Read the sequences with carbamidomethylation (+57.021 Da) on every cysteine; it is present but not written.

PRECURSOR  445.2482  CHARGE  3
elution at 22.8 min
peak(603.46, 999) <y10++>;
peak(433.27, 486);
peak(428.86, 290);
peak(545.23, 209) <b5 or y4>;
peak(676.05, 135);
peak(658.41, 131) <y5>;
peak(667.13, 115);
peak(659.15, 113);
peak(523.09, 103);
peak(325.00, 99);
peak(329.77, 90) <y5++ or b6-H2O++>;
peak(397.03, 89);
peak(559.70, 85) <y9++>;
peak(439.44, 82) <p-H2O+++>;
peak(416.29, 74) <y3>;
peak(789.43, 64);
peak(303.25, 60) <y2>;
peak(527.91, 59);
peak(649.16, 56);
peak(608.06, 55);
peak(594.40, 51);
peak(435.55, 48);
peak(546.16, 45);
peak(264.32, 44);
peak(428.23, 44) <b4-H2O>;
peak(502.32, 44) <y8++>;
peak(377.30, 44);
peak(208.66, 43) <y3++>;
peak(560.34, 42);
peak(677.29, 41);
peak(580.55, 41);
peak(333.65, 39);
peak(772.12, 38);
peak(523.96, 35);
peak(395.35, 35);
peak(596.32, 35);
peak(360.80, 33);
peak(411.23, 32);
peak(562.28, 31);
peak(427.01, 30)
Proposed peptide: KSDDVMLELKR
Estimated confidence: 90%
Modifications: none | Formula: C56H100N16O19S | Monoisotopic mass: 1332.7071 Da | Backbone bonds with an ion: 6 of 10 | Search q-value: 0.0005 | From protein: acetyl-CoA carboxytransferase (C8U37_10969, A0A2T5IKF8) | Taxon: Trichococcus patagoniensis | Residues the ladder does not order: D4-M6, L7-E8, K10-R11

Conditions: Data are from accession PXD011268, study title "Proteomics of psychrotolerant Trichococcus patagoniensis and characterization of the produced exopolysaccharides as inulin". The sample was taken from Trichococcus patagoniensis. The sample: strain: DSM 18806T; material: cells; treatment: growth at 30 °C; extract: French press lysate, in-gel tryptic digest; fraction: gel slice c. Cleavage enzyme: trypsin. The spectra come from LTQ Orbitrap, and fragmentation was by CID. MS2 resolution: low (0.5 m/z tolerance).